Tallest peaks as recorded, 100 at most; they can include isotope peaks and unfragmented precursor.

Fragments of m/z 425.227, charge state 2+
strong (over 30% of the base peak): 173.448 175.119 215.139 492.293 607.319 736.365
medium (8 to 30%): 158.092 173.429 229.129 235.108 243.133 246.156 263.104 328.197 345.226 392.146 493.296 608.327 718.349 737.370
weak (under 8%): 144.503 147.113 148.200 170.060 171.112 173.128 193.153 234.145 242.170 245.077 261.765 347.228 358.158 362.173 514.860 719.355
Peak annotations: 158.092 is y1-NH3; 171.112 is internal VA; 175.119 is y1; 215.139 is a2; 229.129 is y2-NH3; 235.108 is internal DF-CO; 243.133 is b2; 245.077 is internal ED; 246.156 is y2; 263.104 is internal DF; 328.197 is y3-NH3; 345.226 is y3; 358.158 is b3; 362.173 is internal DFV; 392.146 is internal EDF; 492.293 is y4; 493.296 is y4 isotope; 607.319 is y5; 608.327 is y5 isotope; 718.349 is y6-H2O; 719.355 is y6-H2O isotope; 736.365 is y6; 737.370 is y6 isotope
Best candidate: LEDFVAR
Est. probability: 99%
Formula: C38H60N10O12 | Explained intensity: 83% | Backbone bonds with an ion: 6 of 6 | Organism: Clostridioides difficile | Neutral mass: 848.439 Da | Order taken from the database: none

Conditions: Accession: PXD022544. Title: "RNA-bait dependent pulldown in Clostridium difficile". The sample was sourced from Clostridioides difficile 630. Conditions of this sample: strain: 630; material: cell lysate; extract: RNA-bait pull-down eluate (streptavidin beads). Proteolysis was carried out with trypsin. Recorded with HCD fragmentation (instrument: Orbitrap Fusion).